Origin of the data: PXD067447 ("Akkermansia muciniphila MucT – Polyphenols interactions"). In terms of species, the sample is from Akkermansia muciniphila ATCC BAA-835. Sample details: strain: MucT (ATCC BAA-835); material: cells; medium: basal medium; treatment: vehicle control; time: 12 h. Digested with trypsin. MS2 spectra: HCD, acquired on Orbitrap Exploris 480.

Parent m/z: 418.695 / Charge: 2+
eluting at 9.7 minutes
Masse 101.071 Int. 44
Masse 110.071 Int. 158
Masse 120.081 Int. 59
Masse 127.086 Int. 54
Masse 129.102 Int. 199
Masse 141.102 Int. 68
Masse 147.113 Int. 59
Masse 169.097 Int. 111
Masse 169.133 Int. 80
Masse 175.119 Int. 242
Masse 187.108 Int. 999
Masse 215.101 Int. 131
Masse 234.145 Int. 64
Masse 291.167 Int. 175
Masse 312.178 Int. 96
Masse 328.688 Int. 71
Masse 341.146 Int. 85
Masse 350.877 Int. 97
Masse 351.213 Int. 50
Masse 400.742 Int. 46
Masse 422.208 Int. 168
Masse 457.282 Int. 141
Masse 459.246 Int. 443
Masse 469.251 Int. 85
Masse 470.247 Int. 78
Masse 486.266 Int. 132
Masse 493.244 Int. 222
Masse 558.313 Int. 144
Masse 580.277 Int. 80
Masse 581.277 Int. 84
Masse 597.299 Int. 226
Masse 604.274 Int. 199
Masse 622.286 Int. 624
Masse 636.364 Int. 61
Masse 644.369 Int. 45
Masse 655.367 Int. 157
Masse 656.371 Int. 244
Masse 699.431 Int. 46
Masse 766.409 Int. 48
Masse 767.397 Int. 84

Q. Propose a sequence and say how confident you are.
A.
- DVEAMGSK - confident

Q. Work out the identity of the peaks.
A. 147.113 (y1) | 234.145 (y2) | 291.167 (y3) | 422.208 (y4) | 493.244 (y5) | 622.286 (y6) | 215.101 (b2) | 129.102 (y1-H2O) | 604.274 (y6-H2O) | 187.108 (a2)
Likely co-fragmented peptide: KPAGDQPVFHR (3+, m/z 417.89): 175.119 (y1) | 312.178 (y2) | 459.246 (y3) | 558.313 (y4) | 597.299 (b6) | 655.367 (y5)